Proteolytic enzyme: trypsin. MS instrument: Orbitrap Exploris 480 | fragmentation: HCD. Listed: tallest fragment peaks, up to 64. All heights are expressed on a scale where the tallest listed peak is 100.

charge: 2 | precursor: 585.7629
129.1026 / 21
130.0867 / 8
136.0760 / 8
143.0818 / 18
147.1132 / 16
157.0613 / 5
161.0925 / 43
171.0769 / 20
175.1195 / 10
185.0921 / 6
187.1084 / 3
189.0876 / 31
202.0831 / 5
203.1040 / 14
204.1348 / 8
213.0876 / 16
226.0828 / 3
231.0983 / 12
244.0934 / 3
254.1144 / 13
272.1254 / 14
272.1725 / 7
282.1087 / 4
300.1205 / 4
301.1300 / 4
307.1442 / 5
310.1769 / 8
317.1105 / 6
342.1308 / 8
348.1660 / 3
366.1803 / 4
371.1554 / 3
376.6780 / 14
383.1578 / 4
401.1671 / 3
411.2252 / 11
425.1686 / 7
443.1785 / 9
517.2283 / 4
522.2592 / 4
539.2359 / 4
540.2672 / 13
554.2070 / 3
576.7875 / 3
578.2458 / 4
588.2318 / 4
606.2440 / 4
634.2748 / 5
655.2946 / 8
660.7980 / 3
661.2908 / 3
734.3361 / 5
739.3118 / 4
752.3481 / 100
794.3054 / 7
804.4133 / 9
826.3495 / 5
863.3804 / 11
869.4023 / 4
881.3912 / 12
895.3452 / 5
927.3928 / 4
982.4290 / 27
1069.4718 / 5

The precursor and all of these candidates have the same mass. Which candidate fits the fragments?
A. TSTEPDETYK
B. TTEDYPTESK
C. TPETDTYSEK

The peptide is TSTEPDETYK (A).

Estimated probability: 0.99
Peak labels:
129.1026  y1-H2O
130.0867  y1-NH3
136.0760  immonium Y
147.1132  y1
161.0925  a2
171.0769  b2-H2O
185.0921  PD-CO internal
189.0876  b2
203.1040  TE-CO internal
213.0876  PD internal
231.0983  TE internal
272.1254  b3-H2O
310.1769  y2
342.1308  EPD internal
376.6780  y6^2+
401.1671  b4-H2O
411.2252  y3
443.1785  TEPD internal
522.2592  y4-H2O
540.2672  y4
606.2440  PDETY internal
655.2946  y5
734.3361  y6-H2O
752.3481  y6
863.3804  y7-H2O
881.3912  y7
1069.4718  y9